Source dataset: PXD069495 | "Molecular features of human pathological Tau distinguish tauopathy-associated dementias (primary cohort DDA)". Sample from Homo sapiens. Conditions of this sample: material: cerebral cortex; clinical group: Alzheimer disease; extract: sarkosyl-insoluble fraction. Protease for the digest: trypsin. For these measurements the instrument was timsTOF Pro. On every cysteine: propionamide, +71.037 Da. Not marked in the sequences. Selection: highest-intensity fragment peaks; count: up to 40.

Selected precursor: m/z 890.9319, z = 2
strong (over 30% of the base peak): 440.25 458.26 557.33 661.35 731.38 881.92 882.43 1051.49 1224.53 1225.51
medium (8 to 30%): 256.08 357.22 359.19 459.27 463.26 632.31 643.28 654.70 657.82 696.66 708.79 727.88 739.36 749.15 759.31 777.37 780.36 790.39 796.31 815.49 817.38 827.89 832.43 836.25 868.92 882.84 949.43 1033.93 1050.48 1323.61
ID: TKEVVCTNCPTGTTGK (prob. 90%)
PTMs: only the fixed ones | Chemical formula: C72H125N21O27S2 | Calculated monoisotopic mass: 1779.8495 Da | Error: -0.2 ppm | From protein: Laminin subunit gamma-1 (LAMC1, P11047) | Taxon: Homo sapiens | Stretches of unproven order: T1-E3, N8-C9, P10-T11, G12-K16
Peak annotations: b3 = 359.19; b4-H2O = 440.25; b4 = 458.26; y5 = 463.26; b5 = 557.33; y7 = 661.35; b6 = 731.38; b14-H2O(2+) = 780.36; y8-H2O = 817.38; b7 = 832.43; prec-H2O(2+) = 881.92; prec-NH3(2+) = 882.43; y9 = 949.43; y10 = 1050.48; y10 isotope = 1051.49; y11 = 1224.53; y12 = 1323.61